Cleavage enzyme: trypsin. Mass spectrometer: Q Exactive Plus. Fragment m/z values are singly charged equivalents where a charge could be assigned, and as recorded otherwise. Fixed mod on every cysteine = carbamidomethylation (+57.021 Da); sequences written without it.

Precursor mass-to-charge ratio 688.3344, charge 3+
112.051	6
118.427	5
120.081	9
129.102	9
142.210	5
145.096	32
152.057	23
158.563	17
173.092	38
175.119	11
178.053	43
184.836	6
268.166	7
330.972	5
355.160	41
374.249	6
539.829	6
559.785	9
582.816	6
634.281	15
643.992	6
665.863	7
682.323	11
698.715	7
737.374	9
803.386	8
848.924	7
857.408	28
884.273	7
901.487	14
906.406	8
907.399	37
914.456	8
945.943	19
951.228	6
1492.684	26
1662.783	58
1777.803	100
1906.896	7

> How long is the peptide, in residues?
It contains 19 residues.

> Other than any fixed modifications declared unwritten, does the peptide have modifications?
Yes, oxidation on M9.

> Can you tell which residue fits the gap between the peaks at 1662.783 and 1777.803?
Observed difference: 115.020. Matching residue: aspartate (D). Residue mass: 115.027.

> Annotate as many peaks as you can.
175.119 → y_1 +R
374.249 → y_3 +AK
901.487 → y_8
682.323 → y_12++
1492.684 → y_13 +E
803.386 → y_14++ +L
1662.783 → y_15 +G
1777.803 → y_16 +D
945.943 → y_17++ +I
173.092 → b_2 +AT
268.166 → b_3-H2O
145.096 → a_2

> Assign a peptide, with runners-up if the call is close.
ATIDGLENM[+15.9949]NSPEMVAAKR
Match confidence: 0.90
Other candidates: ATIDGLENMNSPEM[+15.9949]VAAKR, 0.05
Positional isomers that this scan does not fully resolve.

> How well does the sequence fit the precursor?
The deviation from the calculated m/z of 688.3347 is -0.5 ppm.

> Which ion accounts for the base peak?
m/z 1777.803 is y_16: the last 16 residues (DGLENMNSPEMVAAKR), charge 1+.